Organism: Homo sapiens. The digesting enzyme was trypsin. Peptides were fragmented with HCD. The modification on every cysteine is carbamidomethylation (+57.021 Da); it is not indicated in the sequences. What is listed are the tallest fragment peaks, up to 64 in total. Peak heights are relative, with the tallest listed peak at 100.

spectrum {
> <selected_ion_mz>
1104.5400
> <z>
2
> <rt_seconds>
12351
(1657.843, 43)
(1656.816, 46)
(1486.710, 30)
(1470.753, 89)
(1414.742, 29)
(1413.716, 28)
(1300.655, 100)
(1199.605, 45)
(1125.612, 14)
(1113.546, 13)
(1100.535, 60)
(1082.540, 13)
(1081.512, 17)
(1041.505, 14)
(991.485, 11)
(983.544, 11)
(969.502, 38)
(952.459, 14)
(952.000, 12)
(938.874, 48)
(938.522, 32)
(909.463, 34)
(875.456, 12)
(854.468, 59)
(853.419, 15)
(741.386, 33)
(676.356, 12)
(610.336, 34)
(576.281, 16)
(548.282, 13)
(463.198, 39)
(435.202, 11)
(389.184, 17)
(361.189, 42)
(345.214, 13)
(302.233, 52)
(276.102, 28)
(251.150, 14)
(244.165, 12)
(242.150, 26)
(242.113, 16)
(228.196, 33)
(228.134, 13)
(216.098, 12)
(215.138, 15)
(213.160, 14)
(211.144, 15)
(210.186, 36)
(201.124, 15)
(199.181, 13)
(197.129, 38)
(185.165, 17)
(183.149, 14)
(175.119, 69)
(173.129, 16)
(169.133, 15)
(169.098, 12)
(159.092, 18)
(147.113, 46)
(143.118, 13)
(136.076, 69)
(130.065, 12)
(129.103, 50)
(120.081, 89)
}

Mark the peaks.
imm Y	136.076
imm W	159.092
TV-CO internal	173.129
y(1)	175.119
LT-H2O internal	197.129
TV internal	201.124
LT internal	215.138
QL internal	242.150
LH internal	251.150
b(3)	276.102
a(4)	361.189
b(4)	389.184
y(5)	610.336
y(6)	741.386
y(7)	854.468
y(8)-NH3	952.459
y(8)	969.502
b(9)-H2O	991.485
y(9)-H2O	1082.540
y(9)	1100.535
y(10)	1199.605
y(11)	1300.655
y(12)	1413.716
y(13)	1470.753
y(14)	1656.816

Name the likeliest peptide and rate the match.
MSGIYWGLTVMDLMGQLHR (prob. 99%)

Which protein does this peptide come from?
Geranylgeranyl transferase type-2 subunit beta (RABGGTB, P53611), residues 47 to 65.